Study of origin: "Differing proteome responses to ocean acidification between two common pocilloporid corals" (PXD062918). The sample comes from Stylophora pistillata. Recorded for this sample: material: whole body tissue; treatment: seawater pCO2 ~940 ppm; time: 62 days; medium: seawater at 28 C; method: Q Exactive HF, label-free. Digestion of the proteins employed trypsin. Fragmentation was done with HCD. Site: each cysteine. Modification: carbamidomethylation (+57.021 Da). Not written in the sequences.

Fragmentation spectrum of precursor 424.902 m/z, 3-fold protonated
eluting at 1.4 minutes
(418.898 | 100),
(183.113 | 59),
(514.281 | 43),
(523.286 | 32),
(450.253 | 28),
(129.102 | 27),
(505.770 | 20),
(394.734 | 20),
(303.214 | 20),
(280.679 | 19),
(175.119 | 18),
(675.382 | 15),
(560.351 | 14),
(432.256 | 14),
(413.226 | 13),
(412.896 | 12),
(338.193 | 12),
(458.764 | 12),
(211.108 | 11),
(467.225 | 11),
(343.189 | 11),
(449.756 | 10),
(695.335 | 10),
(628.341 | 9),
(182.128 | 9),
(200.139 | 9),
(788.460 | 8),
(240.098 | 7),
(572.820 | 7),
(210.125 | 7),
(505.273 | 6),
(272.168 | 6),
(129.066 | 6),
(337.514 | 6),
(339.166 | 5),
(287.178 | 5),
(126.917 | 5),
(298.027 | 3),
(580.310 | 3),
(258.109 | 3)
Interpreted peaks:
- 175.12: y1
- 303.21: y2
- 432.26: y3
- 560.35: y4
- 280.68: y4 2+
- 675.38: y5
- 338.19: y5 2+
- 788.46: y6
- 394.73: y6 2+
- 458.76: y7 2+
- 523.29: y8 2+
- 572.82: y9 2+
- 272.17: y4-NH3 2+
- 449.76: y7-H2O 2+
- 450.25: y7-NH3 2+
- 514.28: y8-H2O 2+
- 210.13: b2-H2O
- 211.11: b2-NH3
- 339.17: b3-H2O
- 467.23: b4-H2O
- 580.31: b5-H2O
- 695.34: b6-H2O
- 200.14: a2
- 418.90: parent-H2O 3+
- 240.10: int(EQ-H2O)
- 258.11: int(EQ)
Candidates:
* QVEQLDKEKR: 99%
Mods: none
Theoretical neutral mass: 1271.6834 Da
Share of listed intensity explained: 70%
Bonds covered: 9 of 9
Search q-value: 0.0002
Precursor neutral mass: 1271.684 Da
Residues the ladder does not order: none